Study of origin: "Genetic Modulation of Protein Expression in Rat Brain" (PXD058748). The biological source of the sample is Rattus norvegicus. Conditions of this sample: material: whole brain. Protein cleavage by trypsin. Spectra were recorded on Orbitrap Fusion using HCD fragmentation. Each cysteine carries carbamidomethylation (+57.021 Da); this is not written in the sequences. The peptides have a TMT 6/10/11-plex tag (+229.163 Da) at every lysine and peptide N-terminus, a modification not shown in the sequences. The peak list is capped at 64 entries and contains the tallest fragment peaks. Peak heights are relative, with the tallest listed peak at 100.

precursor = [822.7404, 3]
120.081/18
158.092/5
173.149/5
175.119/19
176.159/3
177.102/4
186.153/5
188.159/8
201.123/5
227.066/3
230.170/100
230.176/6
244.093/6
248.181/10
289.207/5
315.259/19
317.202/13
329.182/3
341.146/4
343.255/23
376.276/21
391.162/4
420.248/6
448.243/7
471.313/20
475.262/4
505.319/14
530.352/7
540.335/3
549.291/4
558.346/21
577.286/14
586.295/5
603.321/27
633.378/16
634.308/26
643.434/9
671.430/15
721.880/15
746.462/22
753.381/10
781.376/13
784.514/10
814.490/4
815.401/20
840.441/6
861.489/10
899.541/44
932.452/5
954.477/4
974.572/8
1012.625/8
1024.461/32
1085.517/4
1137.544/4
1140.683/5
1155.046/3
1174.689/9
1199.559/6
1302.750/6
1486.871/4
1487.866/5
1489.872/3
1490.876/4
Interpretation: SMEGFQDLLNMRPDQSNVR (confident)
Mods: only the fixed ones
Formula: C100[13C]4H169N30[15N]O34S2
Theoretical neutral mass: 2465.1994 Da
Error: -0.0 ppm
Explained intensity: 50%
Cleavages seen: 11 of 18
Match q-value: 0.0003
Precursor neutral mass: 2465.199 Da
Residues the ladder does not order: Q6-D7, L9-R12, P13-D14, S16-V18
Peak assignments: 120.081: imm(F); 158.092: y_1-NH3; 175.119: y_1; 230.170: whole tag; 289.207: a_1; 317.202: b_1; 341.146: internal PDQ; 391.162: internal FQD; 420.248: a_2; 448.243: b_2; 475.262: y_4; 549.291: a_3; 577.286: b_3; 586.295: y_5-NH3; 603.321: y_5; 634.308: b_4; 721.880: y_12²⁺; 753.381: a_5; 781.376: b_5; 815.401: y_7; 932.452: b_14²⁺; 954.477: y_8-NH3; 1024.461: b_7; 1085.517: y_9-NH3; 1137.544: b_8; 1199.559: y_10-NH3